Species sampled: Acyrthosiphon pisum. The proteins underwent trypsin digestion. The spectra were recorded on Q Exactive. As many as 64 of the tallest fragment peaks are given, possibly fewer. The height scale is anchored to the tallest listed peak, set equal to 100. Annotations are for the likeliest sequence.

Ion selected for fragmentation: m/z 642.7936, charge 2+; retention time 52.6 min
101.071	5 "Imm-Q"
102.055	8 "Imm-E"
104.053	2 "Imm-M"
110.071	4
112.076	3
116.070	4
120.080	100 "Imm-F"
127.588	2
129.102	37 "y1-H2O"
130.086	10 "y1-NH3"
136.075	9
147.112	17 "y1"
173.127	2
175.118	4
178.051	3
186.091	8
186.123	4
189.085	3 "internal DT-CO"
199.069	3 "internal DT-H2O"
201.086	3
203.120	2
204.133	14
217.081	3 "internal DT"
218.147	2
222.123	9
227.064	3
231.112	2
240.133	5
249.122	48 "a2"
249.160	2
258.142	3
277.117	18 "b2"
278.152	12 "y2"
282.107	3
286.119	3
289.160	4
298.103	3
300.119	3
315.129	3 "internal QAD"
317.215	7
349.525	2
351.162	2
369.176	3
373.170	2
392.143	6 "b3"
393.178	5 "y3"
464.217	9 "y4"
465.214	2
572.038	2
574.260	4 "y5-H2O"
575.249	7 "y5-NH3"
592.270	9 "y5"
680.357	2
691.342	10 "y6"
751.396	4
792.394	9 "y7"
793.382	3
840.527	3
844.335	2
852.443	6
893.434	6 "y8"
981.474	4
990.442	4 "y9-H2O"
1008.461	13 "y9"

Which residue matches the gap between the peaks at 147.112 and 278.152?
The spacing of 131.040 matches methionine (M), whose residue mass is 131.040.

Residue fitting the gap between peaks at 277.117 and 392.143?
Peak-to-peak difference 115.026; matches aspartate (D), residue mass 115.027.

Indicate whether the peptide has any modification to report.
Modifications to report: none.

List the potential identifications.
FEDTTVQADMK [very strong, 99%]

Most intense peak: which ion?
The ion Imm-F gives the peak at m/z 120.080; it corresponds to the immonium ion of phenylalanine.

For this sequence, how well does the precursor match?
m/z (calc) = 642.7925; error = +1.8 ppm.

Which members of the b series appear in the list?
b2 and b3.

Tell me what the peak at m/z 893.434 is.
The peak at m/z 893.434 belongs to y8, i.e. the last 8 residues (TTVQADMK), charge 1+.